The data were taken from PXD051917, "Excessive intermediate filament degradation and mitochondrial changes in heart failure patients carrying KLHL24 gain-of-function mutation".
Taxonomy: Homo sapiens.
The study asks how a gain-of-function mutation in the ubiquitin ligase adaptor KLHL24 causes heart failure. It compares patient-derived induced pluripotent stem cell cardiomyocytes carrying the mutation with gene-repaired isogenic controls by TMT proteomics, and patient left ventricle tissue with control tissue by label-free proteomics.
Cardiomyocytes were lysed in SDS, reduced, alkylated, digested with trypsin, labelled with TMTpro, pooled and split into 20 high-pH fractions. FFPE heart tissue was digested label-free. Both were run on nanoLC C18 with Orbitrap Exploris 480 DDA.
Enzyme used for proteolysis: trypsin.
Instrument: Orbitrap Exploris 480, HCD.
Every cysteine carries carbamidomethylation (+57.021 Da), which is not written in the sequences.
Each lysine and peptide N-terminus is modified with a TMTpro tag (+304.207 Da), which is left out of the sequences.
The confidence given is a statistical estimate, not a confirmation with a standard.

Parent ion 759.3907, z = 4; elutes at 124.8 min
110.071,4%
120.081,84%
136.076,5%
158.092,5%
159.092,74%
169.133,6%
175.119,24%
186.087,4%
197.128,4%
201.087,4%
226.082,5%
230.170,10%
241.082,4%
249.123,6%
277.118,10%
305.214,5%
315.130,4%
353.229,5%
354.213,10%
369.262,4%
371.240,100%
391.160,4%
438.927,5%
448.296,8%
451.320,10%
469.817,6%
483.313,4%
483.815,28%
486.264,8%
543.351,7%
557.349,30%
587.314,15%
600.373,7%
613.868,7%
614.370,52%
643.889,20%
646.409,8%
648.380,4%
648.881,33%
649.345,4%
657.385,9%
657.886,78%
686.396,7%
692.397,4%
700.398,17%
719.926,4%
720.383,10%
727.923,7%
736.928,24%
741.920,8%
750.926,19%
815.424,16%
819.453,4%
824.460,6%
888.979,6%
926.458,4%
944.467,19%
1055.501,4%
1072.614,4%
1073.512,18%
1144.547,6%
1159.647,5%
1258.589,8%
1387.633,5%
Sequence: KASAFNSWFENAEEDLTDPVR - very high
Modified residues: only the fixed ones; Elemental formula: C123[13C]14H206N30[15N]4O43; Theoretical neutral mass: 3033.5329 Da; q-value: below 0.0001; Source protein: Spectrin alpha chain, non-erythrocytic 1 (SPTAN1, Q13813); Organism: Homo sapiens; Measured neutral mass: 3033.534 Da
Peak labels:
imm F 120.081
y(1)-NH3 158.092
imm W 159.092
int(PV-CO) 169.133
y(1) 175.119
int(NA) 186.087
int(PV) 197.128
int(AE) 201.087
int(FE-CO) 249.123
int(FE) 277.118
whole tag 305.214
int(ENA) 315.130
y(3)-H2O 353.229
y(3)-NH3 354.213
b(1)^2+ 369.262
y(3) 371.240
int(FEN) 391.160
b(3)^2+ 448.296
b(4)^2+ 483.815
y(4) 486.264
b(5)^2+ 557.349
y(5) 587.314
b(6)^2+ 614.370
b(7)-H2O^2+ 648.881
b(7)^2+ 657.886
y(6) 700.398
b(8)-H2O^2+ 741.920
b(8)^2+ 750.926
y(7) 815.424
b(9)^2+ 824.460
b(10)^2+ 888.979
y(8)-H2O 926.458
y(8) 944.467
y(9)-H2O 1055.501
y(9) 1073.512
y(10) 1144.547
y(11) 1258.589
y(12) 1387.633